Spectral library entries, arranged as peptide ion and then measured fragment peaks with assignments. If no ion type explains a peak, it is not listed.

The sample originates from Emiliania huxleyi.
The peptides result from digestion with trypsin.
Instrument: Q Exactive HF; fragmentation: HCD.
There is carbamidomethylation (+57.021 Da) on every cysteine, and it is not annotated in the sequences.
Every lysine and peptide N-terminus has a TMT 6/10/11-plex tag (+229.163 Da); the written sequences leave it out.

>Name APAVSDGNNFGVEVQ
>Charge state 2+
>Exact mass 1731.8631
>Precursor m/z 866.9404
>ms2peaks
120.08[0.258] "imm. F"
147.08[1.000] "y1"
157.10[0.146] "internal-GV"
169.10[0.044] "internal-PA"
205.10[0.054] "internal-FG"
229.12[0.161] "y2-NH3"
230.17[0.629] "intact tag"
246.15[0.299] "y2"
273.21[0.172] "a1"
286.14[0.063] "internal-GVE"
301.21[0.455] "b1"
398.26[0.066] "b2"
441.30[0.083] "a3"
469.30[0.429] "b3"
540.37[0.125] "a4"
568.37[0.485] "b4"
637.39[0.040] "b5-H2O"
655.40[0.118] "b5"
770.43[0.102] "b6"
941.49[0.077] "b8"
1055.53[0.043] "b9"
Conf.: almost certain